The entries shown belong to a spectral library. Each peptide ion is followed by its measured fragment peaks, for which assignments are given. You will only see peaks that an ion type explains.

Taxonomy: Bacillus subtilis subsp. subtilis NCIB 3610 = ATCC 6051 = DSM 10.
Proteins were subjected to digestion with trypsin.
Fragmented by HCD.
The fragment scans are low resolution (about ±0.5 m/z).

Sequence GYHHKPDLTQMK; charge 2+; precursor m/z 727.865
(278.20,14) = y2
(340.15,31) = b3-H2O
(341.17,39) = b3-NH3
(358.18,100) = b3
(359.16,32) = b3 M+1
(481.15,69) = y8²⁺
(495.17,19) = b4
(496.29,7) = b4 M+1
(623.47,28) = b5
(832.40,45) = y7
(833.56,7) = y7 M+1
(960.49,19) = y8
Reliability: high, 99%

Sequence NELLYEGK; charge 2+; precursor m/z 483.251
(204.09,64) = y2
(216.07,61) = a2
(226.10,34) = b2-H2O
(244.06,65) = b2
(305.19,7) = y5²⁺
(333.15,44) = y3
(339.18,7) = b3-H2O
(340.15,13) = b3-NH3
(357.21,38) = b3
(478.14,7) = y4-H2O
(496.20,94) = y4
(497.17,17) = y4 M+1
(609.23,100) = y5
(610.29,22) = y5 M+1
(705.33,5) = y6-NH3
(722.30,85) = y6
(723.30,22) = y6 M+1
(833.40,5) = y7-H2O
(851.38,8) = y7
Reliability: high, 99%

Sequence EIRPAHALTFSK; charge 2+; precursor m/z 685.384
(234.16,50) = y2
(352.99,73) = b6²⁺
(381.25,31) = y3
(388.52,87) = b7²⁺
(399.14,16) = b3
(486.65,100) = y9²⁺
(567.27,16) = b5
(704.43,18) = b6
(775.57,14) = b7
(888.44,10) = b8
(971.49,10) = y9
(972.54,16) = b9-NH3
(1109.62,19) = y10-H2O
Reliability: high, 98%